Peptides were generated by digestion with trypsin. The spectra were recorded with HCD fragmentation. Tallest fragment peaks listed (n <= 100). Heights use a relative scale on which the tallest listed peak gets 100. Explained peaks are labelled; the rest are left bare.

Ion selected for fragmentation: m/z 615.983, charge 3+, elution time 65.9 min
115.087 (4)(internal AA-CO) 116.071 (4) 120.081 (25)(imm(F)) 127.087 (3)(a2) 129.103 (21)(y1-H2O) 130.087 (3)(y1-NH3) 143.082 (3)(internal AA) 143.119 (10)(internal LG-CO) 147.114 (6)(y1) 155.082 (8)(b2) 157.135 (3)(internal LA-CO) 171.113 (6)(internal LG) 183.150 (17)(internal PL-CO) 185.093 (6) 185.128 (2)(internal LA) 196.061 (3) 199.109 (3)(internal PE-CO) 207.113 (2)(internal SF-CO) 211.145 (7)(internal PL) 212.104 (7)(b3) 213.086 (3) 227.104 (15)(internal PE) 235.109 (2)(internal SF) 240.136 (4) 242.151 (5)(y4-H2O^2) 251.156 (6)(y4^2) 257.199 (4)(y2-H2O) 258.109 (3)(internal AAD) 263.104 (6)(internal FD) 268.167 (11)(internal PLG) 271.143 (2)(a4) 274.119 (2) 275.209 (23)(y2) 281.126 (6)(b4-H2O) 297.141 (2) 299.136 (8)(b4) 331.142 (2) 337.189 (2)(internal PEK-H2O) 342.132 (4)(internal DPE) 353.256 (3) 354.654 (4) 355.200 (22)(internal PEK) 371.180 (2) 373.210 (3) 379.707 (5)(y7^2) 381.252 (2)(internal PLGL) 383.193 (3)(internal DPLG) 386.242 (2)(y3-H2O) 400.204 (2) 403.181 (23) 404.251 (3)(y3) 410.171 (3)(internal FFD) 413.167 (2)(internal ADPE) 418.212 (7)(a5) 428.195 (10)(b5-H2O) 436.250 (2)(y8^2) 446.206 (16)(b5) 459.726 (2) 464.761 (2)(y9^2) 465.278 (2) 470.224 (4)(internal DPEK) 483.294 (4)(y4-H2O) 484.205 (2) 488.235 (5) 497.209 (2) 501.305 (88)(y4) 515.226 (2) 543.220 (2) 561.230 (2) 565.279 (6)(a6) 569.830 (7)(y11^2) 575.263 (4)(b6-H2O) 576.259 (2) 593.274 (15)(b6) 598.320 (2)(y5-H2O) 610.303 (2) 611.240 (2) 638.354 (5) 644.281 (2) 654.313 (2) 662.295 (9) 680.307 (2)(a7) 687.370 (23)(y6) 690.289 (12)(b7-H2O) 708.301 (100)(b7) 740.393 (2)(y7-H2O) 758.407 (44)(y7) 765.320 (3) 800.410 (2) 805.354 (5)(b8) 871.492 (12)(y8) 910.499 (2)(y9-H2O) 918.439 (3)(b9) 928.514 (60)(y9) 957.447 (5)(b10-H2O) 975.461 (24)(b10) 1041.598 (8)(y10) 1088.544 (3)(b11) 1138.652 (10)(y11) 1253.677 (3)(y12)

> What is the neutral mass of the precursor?
The value is 1844.927 Da, the product of (m/z − 1.00728) and 3.

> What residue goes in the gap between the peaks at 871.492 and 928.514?
The gap amounts to 57.022; the matching residue is glycine (G) at residue mass 57.021.

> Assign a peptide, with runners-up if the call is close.
PGGSFFDPLGLAADPEKK
Estimated probability: 99%
Alternatives: none

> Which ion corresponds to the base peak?
The peak at m/z 708.301 is assigned to b7, which represents the first 7 residues (PGGSFFD), charge 1+.